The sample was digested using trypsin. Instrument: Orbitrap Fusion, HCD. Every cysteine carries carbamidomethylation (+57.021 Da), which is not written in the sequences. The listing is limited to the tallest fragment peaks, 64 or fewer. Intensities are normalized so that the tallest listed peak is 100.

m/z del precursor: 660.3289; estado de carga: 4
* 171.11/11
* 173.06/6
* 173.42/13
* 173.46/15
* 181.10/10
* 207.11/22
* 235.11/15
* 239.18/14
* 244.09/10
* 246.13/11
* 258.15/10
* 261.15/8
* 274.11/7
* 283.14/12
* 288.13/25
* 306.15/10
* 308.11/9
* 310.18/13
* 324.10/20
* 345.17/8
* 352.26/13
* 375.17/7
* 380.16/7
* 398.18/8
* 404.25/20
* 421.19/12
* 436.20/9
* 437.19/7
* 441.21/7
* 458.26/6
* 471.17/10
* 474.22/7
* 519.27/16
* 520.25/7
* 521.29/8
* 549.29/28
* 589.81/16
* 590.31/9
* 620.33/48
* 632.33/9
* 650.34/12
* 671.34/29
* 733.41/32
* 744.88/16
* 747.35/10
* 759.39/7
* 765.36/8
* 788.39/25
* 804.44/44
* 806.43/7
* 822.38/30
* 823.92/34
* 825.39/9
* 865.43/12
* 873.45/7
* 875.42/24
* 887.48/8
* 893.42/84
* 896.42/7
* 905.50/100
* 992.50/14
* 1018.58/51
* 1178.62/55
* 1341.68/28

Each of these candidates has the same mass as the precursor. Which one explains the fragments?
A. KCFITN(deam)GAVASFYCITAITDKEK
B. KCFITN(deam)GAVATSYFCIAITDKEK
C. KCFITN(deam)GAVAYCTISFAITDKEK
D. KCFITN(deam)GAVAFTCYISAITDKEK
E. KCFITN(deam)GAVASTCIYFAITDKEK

Option A. b and y ions matched in the spectrum: 22 for A, 15 for B, 15 for C, 15 for D and 16 for E.

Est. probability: 99%
Annotated peaks:
  171.11 internal AV
  173.06 internal N(deam)G
  207.11 internal SF-CO
  235.11 internal SF
  244.09 internal N(deam)GA
  258.15 y2-H2O
  288.13 internal ASF-H2O
  306.15 internal ASF
  308.11 internal CF
  324.10 internal YC
  375.17 internal CIT
  404.25 y3
  421.19 internal CFI
  436.20 b3
  458.26 internal ITDK
  471.17 internal FYC
  474.22 internal TDKE
  519.27 y4
  549.29 b4
  589.81 y10++
  620.33 y5
  632.33 b5-H2O
  650.34 b5
  671.34 y11++
  733.41 y6
  744.88 y12++
  747.35 b6-H2O
  765.36 b6
  788.39 y13++
  804.44 y7
  822.38 b7
  823.92 y14++
  865.43 a8
  873.45 y15++
  875.42 b8-H2O
  887.48 y8-H2O
  893.42 b8
  905.50 y8
  992.50 b9
  1018.58 y9
  1178.62 y10
  1341.68 y11